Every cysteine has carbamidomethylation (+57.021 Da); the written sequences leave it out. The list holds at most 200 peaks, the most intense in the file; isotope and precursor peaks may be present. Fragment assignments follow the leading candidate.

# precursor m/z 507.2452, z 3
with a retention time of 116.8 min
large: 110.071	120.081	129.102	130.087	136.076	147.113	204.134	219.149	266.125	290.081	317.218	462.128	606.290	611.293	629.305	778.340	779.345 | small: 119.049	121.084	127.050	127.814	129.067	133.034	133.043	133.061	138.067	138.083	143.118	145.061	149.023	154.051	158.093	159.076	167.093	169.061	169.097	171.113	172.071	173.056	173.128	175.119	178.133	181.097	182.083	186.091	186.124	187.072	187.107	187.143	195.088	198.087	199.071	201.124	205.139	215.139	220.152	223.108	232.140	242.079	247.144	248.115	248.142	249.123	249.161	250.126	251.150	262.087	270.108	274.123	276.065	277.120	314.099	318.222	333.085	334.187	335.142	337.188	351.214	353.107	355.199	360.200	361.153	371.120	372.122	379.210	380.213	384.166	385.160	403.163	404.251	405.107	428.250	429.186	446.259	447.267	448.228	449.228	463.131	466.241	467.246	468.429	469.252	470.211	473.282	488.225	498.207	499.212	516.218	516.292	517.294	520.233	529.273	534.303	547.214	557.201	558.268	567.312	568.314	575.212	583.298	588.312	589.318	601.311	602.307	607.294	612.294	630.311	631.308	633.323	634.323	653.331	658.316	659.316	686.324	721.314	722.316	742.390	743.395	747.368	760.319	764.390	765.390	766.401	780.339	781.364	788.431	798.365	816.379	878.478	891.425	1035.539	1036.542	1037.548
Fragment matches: y1 +K 147.113 | y2 +G 204.134 | y3 +I 317.218 | y4 +E 446.259 | y5 +C 606.290 | y6 +D 721.314 | y7 +G 778.340 | y8 +L 891.425 | b2 +AG 129.067 | b3 +H 266.125 | b4 +L 379.210 | b5 +S 466.241 | b6 +Y 629.305 | b7 +L 742.390 | y1-H2O 129.102 | y1-NH3 130.087 | y2-H2O 186.124 | y2-NH3 187.107 | y4-H2O 428.250 | b3-H2O 248.115 | b5-H2O 448.228 | b6-H2O 611.293 | a4 351.214 | a6 601.311 | int. LG-CO 143.118 | int. GD-CO 145.061 | int. GH-CO 167.093 | int. LG 171.113 | int. GD 173.056 | int. LS-CO 173.128 | int. GH 195.088 | int. LS 201.124 | int. HL 251.150 | int. CE-CO 262.087 | int. DC 276.065 | int. CE 290.081 | int. GDC 333.085 | int. CEI 403.163 | int. DCE 405.107 | int. GDCE 462.128 | imm(H) 110.071 | imm(C(cam)) 133.043 | imm(Y) 136.076 | y2 M+1 205.139 | y3 M+1 318.222 | b4 M+1 380.213 | b5-H2O M+1 449.228 | int. GDCE M+1 463.131 | b5 M+1 467.246 | y5 M+1 607.294 | b6-H2O M+1 612.294 | b6 M+1 630.311 | y6 M+1 722.316 | b7 M+1 743.395 | y7 M+1 779.345
Assignment: AGHLSYLGDCEIGK
ID confidence: 0.99
Alternatives: none close
Modifications: only the fixed ones
Chemical formula: C65H102N18O22S
Error: +0.1 ppm
Matched intensity: 58%
Cleavages seen: 12 of 13
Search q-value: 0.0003
Protein match: Bifunctional protein GlmU (glmU, O25393)
Position in protein: 337-350
Protein's organism: Helicobacter pylori
Residues whose order the peaks leave open: A1-G2

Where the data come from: Sample details: organism: Helicobacter pylori. Peptides were generated by digestion with trypsin.